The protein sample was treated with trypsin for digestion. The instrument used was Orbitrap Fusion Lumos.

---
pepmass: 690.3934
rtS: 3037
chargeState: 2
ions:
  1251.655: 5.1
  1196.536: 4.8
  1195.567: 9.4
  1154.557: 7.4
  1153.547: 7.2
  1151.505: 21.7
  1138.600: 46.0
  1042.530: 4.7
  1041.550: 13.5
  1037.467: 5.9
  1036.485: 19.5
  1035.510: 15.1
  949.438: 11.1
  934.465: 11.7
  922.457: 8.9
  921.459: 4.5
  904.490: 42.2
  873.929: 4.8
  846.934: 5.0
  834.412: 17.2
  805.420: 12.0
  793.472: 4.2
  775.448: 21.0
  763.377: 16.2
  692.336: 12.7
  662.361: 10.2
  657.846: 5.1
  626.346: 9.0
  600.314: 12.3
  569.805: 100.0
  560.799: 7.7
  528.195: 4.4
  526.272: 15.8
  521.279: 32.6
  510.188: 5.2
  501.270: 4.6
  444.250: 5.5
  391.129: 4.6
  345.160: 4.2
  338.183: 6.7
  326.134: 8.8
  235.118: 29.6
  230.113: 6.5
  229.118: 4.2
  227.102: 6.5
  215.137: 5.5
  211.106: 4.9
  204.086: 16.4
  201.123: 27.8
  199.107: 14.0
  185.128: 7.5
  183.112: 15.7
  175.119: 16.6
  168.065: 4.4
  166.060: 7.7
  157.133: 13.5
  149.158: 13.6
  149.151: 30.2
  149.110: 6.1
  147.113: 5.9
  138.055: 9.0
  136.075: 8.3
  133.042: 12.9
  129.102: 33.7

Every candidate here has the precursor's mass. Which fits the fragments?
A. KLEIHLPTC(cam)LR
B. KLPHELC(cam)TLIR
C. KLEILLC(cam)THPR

The answer is KLPHELC(cam)TLIR, option B. Series b and y, matched ions: 4 for A, 9 for B and 4 for C.

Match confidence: 0.99
Assigned peaks: [(133.042, "imm. C(cam)"), (175.119, "y1"), (521.279, "y8^2+"), (560.799, "y9-H2O^2+"), (569.805, "y9^2+"), (626.346, "y10^2+"), (662.361, "y5"), (775.448, "y6"), (904.490, "y7"), (1041.550, "y8"), (1138.600, "y9")]
Looks chimeric with: AIC(cam)TEIANC(cam)SLK/2 at m/z 690.33, with y1 147.113, b2 185.128, b3 345.160, y6 692.336, y7 805.420, y8 934.465, y9 1035.510